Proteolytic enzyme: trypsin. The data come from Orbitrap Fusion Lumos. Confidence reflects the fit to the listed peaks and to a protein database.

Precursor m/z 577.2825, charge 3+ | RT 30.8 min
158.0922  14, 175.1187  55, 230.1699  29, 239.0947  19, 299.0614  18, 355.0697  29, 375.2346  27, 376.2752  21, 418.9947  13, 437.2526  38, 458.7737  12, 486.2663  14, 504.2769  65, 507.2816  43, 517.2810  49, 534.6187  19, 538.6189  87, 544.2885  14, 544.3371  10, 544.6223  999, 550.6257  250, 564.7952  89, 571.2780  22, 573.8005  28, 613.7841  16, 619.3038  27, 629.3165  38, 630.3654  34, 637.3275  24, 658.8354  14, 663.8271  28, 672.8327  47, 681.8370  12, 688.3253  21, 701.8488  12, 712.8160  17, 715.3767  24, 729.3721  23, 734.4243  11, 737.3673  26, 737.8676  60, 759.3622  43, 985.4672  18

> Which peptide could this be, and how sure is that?
[TMT6plex]-ESALSRAS[Phospho]DESLR
Probability correct: 0.95

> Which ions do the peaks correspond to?
prec-H3PO4+++ 544.62, b9-H3PO4++ 564.80, y4 504.28, y1 175.12, b3 517.28, b11-H3PO4++ 672.83, y7-H3PO4 759.36, b8-H3PO4++ 507.28, b10-H3PO4++ 629.32, b6++ 437.25, b4 630.37, tag ion 230.17, y3 375.23, y5 619.30, y12-H3PO4++ 637.33, b12-H3PO4++ 729.37, prec-H2O+++ 571.28, y6-H3PO4 688.33, b11-H2O++ 712.82, b9++ 613.78, y1-NH3 158.09, y4-H2O 486.27

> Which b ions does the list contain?
b3, b4, b6 and b9.

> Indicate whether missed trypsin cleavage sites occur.
1 in total, after R6.